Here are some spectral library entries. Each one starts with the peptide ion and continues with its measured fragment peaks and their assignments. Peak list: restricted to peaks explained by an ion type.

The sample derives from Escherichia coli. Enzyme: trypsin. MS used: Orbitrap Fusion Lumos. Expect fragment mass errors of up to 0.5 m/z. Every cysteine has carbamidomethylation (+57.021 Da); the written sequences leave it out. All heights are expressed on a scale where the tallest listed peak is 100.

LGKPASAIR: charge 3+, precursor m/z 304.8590
615.38: I = 6 y6+i, 614.35: I = 24 y6, 517.28: I = 24 y5, 446.28: I = 23 y4, 359.18: I = 6 y3, 288.16: I = 11 y2, 259.14: I = 13 y5²⁺, 175.11: I = 100 y1,
158.07: I = 22 y1-NH3, 157.10: I = 17 y1-H2O, 143.14: I = 6 a2
Probability: 99%

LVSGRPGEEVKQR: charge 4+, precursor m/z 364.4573
943.41: I = 20 y8+i, 942.42: I = 40 y8, 845.37: I = 15 y7, 659.35: I = 23 y5, 621.81: I = 61 y11²⁺, 610.22: I = 18 b6, 578.26: I = 18 y10²⁺, 531.36: I = 12 y4+i,
530.29: I = 37 y4, 471.83: I = 20 y8²⁺, 432.23: I = 23 y3+i, 431.24: I = 100 y3, 414.20: I = 24 y3-NH3 or y7-H2O²⁺, 413.19: I = 20 y3-H2O, 303.18: I = 70 y2, 286.16: I = 37 y2-NH3,
272.24: I = 41 a3, 216.09: I = 14 y3²⁺, 213.13: I = 16 b2, 185.16: I = 97 a2, 175.15: I = 75 y1, 158.11: I = 15 y1-NH3
Probability: 99%

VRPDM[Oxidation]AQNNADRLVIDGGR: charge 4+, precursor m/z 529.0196
650.75: I = 29 y12²⁺, 647.30: I = 59 b18³⁺, 615.22: I = 33 b5, 593.29: I = 33 y11²⁺, 536.22: I = 19 y10²⁺, 517.29: I = 23 y5, 468.30: I = 100 b4, 443.32: I = 56 y8²⁺,
404.23: I = 28 y4, 365.22: I = 19 y7²⁺, 308.13: I = 22 b5²⁺, 289.16: I = 81 y3, 272.15: I = 25 y3-NH3, 256.20: I = 26 b2, 239.16: I = 36 b2-NH3, 177.12: I = 85 b3²⁺,
175.11: I = 63 y1, 158.08: I = 20 y1-NH3
Probability: 99%